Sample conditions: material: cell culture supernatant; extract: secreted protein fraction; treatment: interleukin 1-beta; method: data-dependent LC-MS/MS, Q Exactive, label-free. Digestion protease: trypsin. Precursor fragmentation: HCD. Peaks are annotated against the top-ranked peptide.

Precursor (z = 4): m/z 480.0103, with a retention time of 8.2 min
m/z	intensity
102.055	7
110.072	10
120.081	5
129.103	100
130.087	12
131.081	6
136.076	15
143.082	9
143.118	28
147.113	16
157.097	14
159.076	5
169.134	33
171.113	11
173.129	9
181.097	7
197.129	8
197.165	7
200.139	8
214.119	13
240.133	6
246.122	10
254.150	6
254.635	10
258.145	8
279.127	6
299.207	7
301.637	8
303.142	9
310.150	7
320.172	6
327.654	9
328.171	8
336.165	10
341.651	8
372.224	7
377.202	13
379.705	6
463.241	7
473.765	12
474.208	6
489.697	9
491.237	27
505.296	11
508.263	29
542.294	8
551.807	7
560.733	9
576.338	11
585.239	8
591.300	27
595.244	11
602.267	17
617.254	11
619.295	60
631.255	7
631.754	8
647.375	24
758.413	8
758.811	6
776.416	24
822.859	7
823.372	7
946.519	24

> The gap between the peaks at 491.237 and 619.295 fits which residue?
Difference 128.058, in line with glutamine (Q) (residue mass 128.059).

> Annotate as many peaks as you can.
E immonium 102.055
y1-18 129.103
y1-17 130.087
Y immonium 136.076
int AA 143.082
int GL-28 143.118
y1 147.113
int VG 157.097
int PV-28 169.134
int GL 171.113
int PV 197.129
int AK 200.139
int GVG 214.119
b4^2 246.122
int PVG 254.150
y2-18 258.145
b5-17^2 301.637
b2-17 303.142
b5^2 310.150
b2 320.172
int RGN 328.171
int AAKT 372.224
y3 377.202
y7-18^2 379.705
a4 463.241
y9^2 473.765
b4-17 474.208
b4 491.237
y4 505.296
y11^2 551.807
y5 576.338
a5 591.300
b5-17 602.267
b5 619.295
y6 647.375
y7-18 758.413
y7 776.416
y9 946.519

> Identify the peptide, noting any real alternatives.
YRGNQPVGVGLEAAKTEK
Confidence in the match: 0.99

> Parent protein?
Thrombospondin-2 (THBS2, P35442), residues 626 to 643.

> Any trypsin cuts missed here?
Count: 2. Location: after R2 and K15.